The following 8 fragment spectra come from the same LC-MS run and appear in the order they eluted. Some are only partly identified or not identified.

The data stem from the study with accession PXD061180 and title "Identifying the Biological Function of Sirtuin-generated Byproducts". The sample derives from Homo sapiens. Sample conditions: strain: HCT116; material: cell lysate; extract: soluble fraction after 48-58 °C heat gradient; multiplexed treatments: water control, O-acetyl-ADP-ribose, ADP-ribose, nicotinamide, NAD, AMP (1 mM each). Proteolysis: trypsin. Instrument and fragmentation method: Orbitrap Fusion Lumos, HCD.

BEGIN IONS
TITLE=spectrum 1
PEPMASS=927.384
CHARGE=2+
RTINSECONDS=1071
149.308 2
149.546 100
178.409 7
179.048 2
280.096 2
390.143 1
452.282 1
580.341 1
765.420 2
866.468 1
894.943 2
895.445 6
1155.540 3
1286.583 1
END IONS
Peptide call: [TMTpro]-FQGQTC[Carbamidomethyl]EMC[Carbamidomethyl]QTC[Carbamidomethyl]
How sure: 90%
Mods: a TMTpro tag on the N-terminus, carbamidomethylation on C6, carbamidomethylation on C9 and carbamidomethylation on C12; Calculated monoisotopic mass: 1852.7537 Da; Share of listed intensity explained: 11%; Observed mass: 1852.753 Da
Labelled peaks: y1 at 179.05, y2 at 280.10, y3-H2O at 390.14, b1 at 452.28, b2 at 580.34, b4 at 765.42, b5 at 866.47, b7 at 1155.54, b8 at 1286.58

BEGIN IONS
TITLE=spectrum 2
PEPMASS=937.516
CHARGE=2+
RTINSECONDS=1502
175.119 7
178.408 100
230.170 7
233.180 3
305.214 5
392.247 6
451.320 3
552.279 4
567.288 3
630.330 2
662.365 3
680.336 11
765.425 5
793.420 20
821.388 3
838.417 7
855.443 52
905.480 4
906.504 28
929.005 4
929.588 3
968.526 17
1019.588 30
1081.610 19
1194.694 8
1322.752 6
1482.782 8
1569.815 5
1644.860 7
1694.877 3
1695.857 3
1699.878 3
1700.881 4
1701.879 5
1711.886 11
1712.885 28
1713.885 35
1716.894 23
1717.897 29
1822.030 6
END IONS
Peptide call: [TMTpro]-SC[Carbamidomethyl]QIIIPQNQVNR
How sure: 99%
Mods: a TMTpro tag on the N-terminus and carbamidomethylation on C2; Calculated monoisotopic mass: 1873.0165 Da; Share of listed intensity explained: 46%; Observed mass: 1873.017 Da
Labelled peaks: y1 at 175.12, whole tag at 305.21, b1 at 392.25, b2 at 552.28, int(PQNQV) at 567.29, y5 at 630.33, b3 at 680.34, a4 at 765.43, b4 at 793.42, y7-NH3 at 838.42, y7 at 855.44, b5 at 906.50, parent-NH3 2+ at 929.01, y8 at 968.53, b6 at 1019.59, y9 at 1081.61, y10 at 1194.69, y11 at 1322.75, y12 at 1482.78

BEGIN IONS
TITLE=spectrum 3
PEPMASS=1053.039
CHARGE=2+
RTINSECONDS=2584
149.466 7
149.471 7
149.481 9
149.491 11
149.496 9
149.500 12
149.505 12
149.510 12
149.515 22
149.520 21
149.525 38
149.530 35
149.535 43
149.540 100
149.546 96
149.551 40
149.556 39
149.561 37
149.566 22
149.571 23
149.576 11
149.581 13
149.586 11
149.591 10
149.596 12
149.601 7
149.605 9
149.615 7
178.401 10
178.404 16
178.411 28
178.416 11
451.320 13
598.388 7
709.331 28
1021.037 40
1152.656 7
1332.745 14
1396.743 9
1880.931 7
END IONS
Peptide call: [TMTpro]-DSSDPM[Oxidation]GPAESLFK[TMTpro]
How sure: 65%
Observed mass: 2104.063 Da
Labelled peaks: y1 at 451.32, y2 at 598.39, b4 at 709.33, parent-CH4SO 2+ at 1021.04, y8 at 1152.66, y10-CH4SO at 1332.75, y10 at 1396.74

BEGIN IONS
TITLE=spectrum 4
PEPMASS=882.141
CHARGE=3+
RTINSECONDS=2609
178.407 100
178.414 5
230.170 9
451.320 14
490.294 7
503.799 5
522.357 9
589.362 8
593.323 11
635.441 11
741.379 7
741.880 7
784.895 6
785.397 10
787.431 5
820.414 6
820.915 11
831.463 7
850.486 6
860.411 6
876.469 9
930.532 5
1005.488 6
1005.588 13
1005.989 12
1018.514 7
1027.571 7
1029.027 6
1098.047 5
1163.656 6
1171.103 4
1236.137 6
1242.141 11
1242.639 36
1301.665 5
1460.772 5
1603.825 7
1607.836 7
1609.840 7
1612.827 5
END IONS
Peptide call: [TMTpro]-GQVGGQVSVEVDSAPGTDLAK[TMTpro] + a sodium ion in place of a proton (+21.982 Da) (site open)
How sure: 40%
Observed mass: 2643.401 Da
Labelled peaks: y1 at 451.32, b2 at 490.29, y2 at 522.36, b3 at 589.36, y3 at 635.44, b6 at 831.46, parent-NH3 3+ at 876.47, b7 at 930.53, y7 at 1005.59, y9 at 1163.66, y13-H2O at 1609.84

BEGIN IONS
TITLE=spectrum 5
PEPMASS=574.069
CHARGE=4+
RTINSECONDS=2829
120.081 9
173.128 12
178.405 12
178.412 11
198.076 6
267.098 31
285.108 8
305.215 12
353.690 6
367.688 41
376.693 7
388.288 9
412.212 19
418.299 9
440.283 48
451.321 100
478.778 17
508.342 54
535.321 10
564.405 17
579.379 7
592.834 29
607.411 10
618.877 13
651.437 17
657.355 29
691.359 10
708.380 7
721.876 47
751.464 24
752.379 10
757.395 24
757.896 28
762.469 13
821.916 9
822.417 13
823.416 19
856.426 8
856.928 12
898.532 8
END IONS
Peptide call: [TMTpro]-LTAATHGLDEEAESLK[TMTpro]
How sure: 99%
Mods: a TMTpro tag on the N-terminus and a TMTpro tag on K16; Calculated monoisotopic mass: 2292.2458 Da; Share of listed intensity explained: 51%; Observed mass: 2292.247 Da
Labelled peaks: whole tag at 305.22, b1 at 418.30, y1 at 451.32, b7 2+ at 478.78, b8 2+ at 535.32, y2 at 564.41, b9 2+ at 592.83, y3 at 651.44, b10 2+ at 657.36, b11 2+ at 721.88, b12 2+ at 757.40, b12 2+ iso1 at 757.90, b5 at 762.47, b13 2+ at 821.92, b13 2+ iso1 at 822.42, b14-H2O 2+ at 856.43, b14-H2O 2+ iso1 at 856.93

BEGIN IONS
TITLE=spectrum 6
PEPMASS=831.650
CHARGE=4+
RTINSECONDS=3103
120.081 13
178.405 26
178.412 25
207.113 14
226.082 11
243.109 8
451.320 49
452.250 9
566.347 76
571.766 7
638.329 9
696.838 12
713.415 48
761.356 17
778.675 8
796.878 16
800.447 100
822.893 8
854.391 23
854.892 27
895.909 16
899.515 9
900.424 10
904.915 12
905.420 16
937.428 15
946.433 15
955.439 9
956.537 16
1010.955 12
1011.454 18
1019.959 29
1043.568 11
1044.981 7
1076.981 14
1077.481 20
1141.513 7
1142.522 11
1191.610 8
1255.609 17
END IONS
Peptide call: [TMTpro]-M[Oxidation]WFDNQIHEADTTENQSGVSFDK[TMTpro]
How sure: 99%
Mods: a TMTpro tag on the N-terminus, oxidation on M1 and a TMTpro tag on K23; Calculated monoisotopic mass: 3322.5698 Da; Share of listed intensity explained: 84%; Observed mass: 3322.571 Da
Labelled peaks: immonium F at 120.08, int(NQ) at 243.11, y1 at 451.32, b1 at 452.25, y2 at 566.35, b2 at 638.33, b8 2+ at 696.84, y3 at 713.42, b9 2+ at 761.36, b10 2+ at 796.88, y4 at 800.45, b11 2+ at 854.39, b11 2+ iso1 at 854.89, b12-H2O 2+ at 895.91, y5 at 899.52, b4 at 900.42, b12 2+ at 904.92, b12 2+ iso1 at 905.42, b13-H2O 2+ at 946.43, b13 2+ at 955.44, y6 at 956.54, b14-H2O 2+ at 1010.96, b14-NH3 2+ at 1011.45, b14 2+ at 1019.96, y7 at 1043.57, b15 2+ at 1076.98, b15 2+ iso1 at 1077.48, b6 at 1142.52, b7-CH4SO at 1191.61, b7 at 1255.61

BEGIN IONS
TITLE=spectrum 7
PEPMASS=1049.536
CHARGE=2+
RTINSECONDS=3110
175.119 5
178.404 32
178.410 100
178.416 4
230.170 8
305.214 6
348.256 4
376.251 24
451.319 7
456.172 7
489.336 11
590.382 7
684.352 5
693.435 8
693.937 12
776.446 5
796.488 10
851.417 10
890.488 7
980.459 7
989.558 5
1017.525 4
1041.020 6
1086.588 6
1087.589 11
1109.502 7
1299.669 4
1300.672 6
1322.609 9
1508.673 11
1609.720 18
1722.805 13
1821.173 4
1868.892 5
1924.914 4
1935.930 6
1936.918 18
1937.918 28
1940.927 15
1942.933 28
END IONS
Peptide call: [TMTpro]-ALTGENVEEAFVQC[Carbamidomethyl]AR
How sure: 99%
Mods: a TMTpro tag on the N-terminus and carbamidomethylation on C14; Calculated monoisotopic mass: 2097.0485 Da; Share of listed intensity explained: 33%; Observed mass: 2097.057 Da
Labelled peaks: y1 at 175.12, whole tag at 305.21, a1 at 348.26, b1 at 376.25, b2 at 489.34, b3 at 590.38, b5 at 776.45, y7 at 851.42, b6 at 890.49, y8 at 980.46, b7 at 989.56, parent-NH3 2+ at 1041.02, y9 at 1109.50, b10-H2O at 1300.67, y11 at 1322.61, y13 at 1508.67, y14 at 1609.72, y15 at 1722.81

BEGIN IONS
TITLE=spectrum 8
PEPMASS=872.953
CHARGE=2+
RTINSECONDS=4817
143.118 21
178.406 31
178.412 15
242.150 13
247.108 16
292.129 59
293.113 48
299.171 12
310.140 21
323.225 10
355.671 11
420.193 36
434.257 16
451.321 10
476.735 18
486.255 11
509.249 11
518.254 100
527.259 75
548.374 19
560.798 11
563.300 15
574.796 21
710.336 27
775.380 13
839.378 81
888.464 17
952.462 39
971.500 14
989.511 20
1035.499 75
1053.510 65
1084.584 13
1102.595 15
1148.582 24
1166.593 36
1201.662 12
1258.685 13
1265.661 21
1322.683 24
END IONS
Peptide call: [TMTpro]-EEM[Oxidation]ELTLVGLQY
How sure: 99%
Mods: a TMTpro tag on the N-terminus and oxidation on M3; Calculated monoisotopic mass: 1743.8925 Da; Share of listed intensity explained: 60%; Observed mass: 1743.891 Da
Labelled peaks: int(LQ) at 242.15, y2-H2O at 292.13, y2-NH3 at 293.11, int(GLQ) at 299.17, y2 at 310.14, b1 at 434.26, b2 at 563.30, b3 at 710.34, b4-CH4SO at 775.38, b4 at 839.38, b5-CH4SO at 888.46, b5 at 952.46, b6-CH4SO at 989.51, b6-H2O at 1035.50, b6 at 1053.51, b7-CH4SO at 1102.60, b7-H2O at 1148.58, b7 at 1166.59, b8-CH4SO at 1201.66, b9-CH4SO at 1258.69, b8 at 1265.66, b9 at 1322.68